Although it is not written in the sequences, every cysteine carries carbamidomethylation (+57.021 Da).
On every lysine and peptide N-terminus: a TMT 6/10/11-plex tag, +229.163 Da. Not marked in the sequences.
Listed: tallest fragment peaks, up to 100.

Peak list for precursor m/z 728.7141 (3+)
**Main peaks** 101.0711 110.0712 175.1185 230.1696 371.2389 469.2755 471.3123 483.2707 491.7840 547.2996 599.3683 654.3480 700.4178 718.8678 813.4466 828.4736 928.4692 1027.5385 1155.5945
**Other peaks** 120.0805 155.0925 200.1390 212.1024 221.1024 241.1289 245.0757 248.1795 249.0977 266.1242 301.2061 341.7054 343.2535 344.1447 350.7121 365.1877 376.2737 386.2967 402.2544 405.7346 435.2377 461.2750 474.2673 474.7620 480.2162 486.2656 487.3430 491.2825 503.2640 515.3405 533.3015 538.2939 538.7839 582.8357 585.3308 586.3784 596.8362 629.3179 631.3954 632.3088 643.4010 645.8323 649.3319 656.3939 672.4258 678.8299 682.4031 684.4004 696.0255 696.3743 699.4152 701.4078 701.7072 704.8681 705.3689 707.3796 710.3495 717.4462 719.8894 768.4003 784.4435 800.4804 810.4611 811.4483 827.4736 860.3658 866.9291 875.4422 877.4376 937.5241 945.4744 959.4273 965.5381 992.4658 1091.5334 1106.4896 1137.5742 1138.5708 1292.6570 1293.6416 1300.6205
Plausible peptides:
* LQQTQHQVDEVVDIM(+15.99)R - 99%
PTMs: oxidation on M15 | Monoisotopic mass: 2183.1208 Da | Share of listed intensity explained: 72% | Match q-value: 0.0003 | Source protein: Vesicle-associated membrane protein 3 (VAMP3, F1P4I3) | Protein positions: 19-34 | Protein's organism: Gallus gallus | Observed mass: 2183.120 Da
Fragment matches: imm(Q) (101.0711) | imm(H) (110.0712) | y1 (175.1185) | tag ion (230.1696) | DE internal (245.0757) | QH internal (266.1242) | b1 (343.2535) | VDE internal (344.1447) | y3-CH4SO (371.2389) | y3 (435.2377) | b2 (471.3123) | b6-H2O++ (474.2673) | b6-NH3++ (474.7620) | HQVD internal (480.2162) | b6++ (483.2707) | y4-CH4SO (486.2656) | b7-H2O++ (538.2939) | b7-NH3++ (538.7839) | b7++ (547.2996) | y5-CH4SO (585.3308) | b8++ (596.8362) | b3 (599.3683) | y5-NH3 (632.3088) | b9-NH3++ (645.8323) | y5 (649.3319) | b9++ (654.3480) | a4 (672.4258) | y11++ (678.8299) | b4-H2O (682.4031) | y6-CH4SO (684.4004) | b4 (700.4178) | prec-CH4SO+++ (707.3796) | b10-NH3++ (710.3495) | b10++ (718.8678) | b11++ (768.4003) | a5 (800.4804) | b5-H2O (810.4611) | b5-NH3 (811.4483) | y7-CH4SO (813.4466) | b5 (828.4736) | b13-NH3++ (866.9291) | b13++ (875.4422) | y7 (877.4376) | y8-CH4SO (928.4692) | b6 (965.5381) | y8 (992.4658) | y9-CH4SO (1027.5385) | y9 (1091.5334) | y10-CH4SO (1155.5945) | y11-CH4SO (1292.6570)

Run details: Sample origin: Gallus gallus. The sample: strain: specific-pathogen-free chicken; material: bursa of Fabricius; fraction: 5. Cleaved with trypsin. Fragmentation by HCD; spectra measured on Q Exactive Plus.